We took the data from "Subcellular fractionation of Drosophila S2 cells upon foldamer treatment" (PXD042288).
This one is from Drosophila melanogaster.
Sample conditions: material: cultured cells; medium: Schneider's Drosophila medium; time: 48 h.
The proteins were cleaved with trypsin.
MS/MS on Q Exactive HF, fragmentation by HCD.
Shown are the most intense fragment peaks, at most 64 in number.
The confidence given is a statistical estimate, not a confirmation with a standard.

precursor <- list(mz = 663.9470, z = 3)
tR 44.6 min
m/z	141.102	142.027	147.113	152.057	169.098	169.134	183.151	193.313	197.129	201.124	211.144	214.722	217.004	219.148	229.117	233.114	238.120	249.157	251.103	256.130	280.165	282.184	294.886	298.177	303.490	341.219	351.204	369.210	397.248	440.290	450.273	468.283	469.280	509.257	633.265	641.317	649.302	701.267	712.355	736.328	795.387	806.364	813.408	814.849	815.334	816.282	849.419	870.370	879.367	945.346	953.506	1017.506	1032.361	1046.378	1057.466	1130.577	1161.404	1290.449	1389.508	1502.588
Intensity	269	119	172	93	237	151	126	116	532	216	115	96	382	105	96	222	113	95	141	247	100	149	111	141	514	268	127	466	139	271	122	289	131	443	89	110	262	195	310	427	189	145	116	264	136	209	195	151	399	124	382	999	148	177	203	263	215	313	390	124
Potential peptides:
1. APSLVEDTEDASHM(+15.99)EEVD [95%]
Mass error: +1.7 ppm | Explained intensity: 35% | Backbone bonds with an ion: 9 of 17 | Protein's organism: Drosophila melanogaster | Precursor neutral mass: 1988.819 Da | Termini: one end was not made by the enzyme | Stretches of unproven order: A1-P2, E6-D7, E9-D10, A11-E15, V17-D18
Peak identities: b4 = 369.210 | b16(2+) = 879.367 | b7 = 712.355 | b5 = 468.283 | a5 = 440.290 | a2 = 141.102 | a4 = 341.219 | b15(2+) = 814.849 | b3 = 256.130 | b2 = 169.098 | y2 = 233.114 | b10 = 1057.466 | b8-H2O = 795.387 | b16-H2O(2+) = 870.370 | int PSL = 298.177 | int PSLV = 397.248 | b4-H2O = 351.204 | b5-H2O = 450.273 | b8 = 813.408 | b3-H2O = 238.120 | int PSLVED = 641.317 | int PSL-H2O = 280.165